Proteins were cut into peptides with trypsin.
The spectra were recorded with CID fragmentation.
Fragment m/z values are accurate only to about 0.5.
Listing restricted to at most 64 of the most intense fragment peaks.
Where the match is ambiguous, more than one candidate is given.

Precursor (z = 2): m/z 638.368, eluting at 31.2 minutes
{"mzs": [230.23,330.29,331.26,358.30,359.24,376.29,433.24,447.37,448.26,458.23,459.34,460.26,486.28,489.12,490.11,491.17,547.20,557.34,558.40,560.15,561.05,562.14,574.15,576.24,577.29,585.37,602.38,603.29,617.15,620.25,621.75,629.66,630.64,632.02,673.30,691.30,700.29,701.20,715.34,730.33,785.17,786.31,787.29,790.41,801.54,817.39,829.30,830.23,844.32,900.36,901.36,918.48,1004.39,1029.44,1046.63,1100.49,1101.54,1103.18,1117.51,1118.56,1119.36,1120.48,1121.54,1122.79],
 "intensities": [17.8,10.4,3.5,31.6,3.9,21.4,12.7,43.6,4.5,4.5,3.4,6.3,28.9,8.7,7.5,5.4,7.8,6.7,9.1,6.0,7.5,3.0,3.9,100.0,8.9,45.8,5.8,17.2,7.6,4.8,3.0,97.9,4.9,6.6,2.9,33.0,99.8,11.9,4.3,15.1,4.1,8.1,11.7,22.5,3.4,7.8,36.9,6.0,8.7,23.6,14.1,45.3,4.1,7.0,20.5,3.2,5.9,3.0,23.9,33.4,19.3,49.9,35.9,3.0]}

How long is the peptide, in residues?
It has 7 residues.

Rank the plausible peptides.
[TMT6plex]-QQVDEAK[TMT6plex]
Est. probability: 0.99

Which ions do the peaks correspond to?
a1 at 330.29; b1 or y1-H2O at 358.30; y1 at 376.29; y2 at 447.37; y2 13C at 448.26; a2 at 458.23; b2 at 486.28; a3 at 557.34; y3-H2O at 558.40; y3 at 576.24; y3 13C at 577.29; b3 at 585.37; prec-H2O++ at 629.66; y4-H2O at 673.30; y4 at 691.30; b4 at 700.29; b4 13C at 701.20; y5 at 790.41; b5 at 829.30; b5 13C at 830.23; b6 at 900.36; b6 13C at 901.36; y6 at 918.48

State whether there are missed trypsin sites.
No missed cleavages.

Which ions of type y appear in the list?
y1, y2, y3, y4, y5 and y6.